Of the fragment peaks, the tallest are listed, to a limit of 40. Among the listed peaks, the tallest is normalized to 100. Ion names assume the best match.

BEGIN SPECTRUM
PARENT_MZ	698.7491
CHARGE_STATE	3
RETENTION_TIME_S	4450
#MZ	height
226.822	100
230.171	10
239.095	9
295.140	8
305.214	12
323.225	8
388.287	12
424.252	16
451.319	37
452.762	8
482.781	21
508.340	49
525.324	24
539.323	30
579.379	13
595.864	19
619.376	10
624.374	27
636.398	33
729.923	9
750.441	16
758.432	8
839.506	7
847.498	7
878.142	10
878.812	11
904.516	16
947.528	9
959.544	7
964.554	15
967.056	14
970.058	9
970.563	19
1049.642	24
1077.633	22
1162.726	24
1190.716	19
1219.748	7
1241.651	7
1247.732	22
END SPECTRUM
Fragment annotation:
tag ion 305.214
y6^2 424.252
y1 451.319
y7^2 452.762
b6^2 482.781
y2 508.340
b7^2 539.323
y3 579.379
b8^2 595.864
b9^2 624.374
y4 636.398
b11^2 729.923
y5 750.441
b12^2 758.432
y6 847.498
y7 904.516
b6-NH3 947.528
b6 964.554
a7 1049.642
b7 1077.633
a8 1162.726
b8 1190.716
a9 1219.748
b9 1247.732
ID: [TMTpro]-RGEIFGLLGPNGAGK[TMTpro]
Conf.: 99%
Modified residues: a TMTpro tag on the N-terminus and a TMTpro tag on K15 | Molecular formula: C82[13C]14H158N22[15N]4O25 | Cleavages seen: 9 of 14 | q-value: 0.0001 | Stretches of unproven order: R1-G6

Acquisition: Digest: trypsin. Tandem mass spectra were obtained on Orbitrap Fusion Lumos.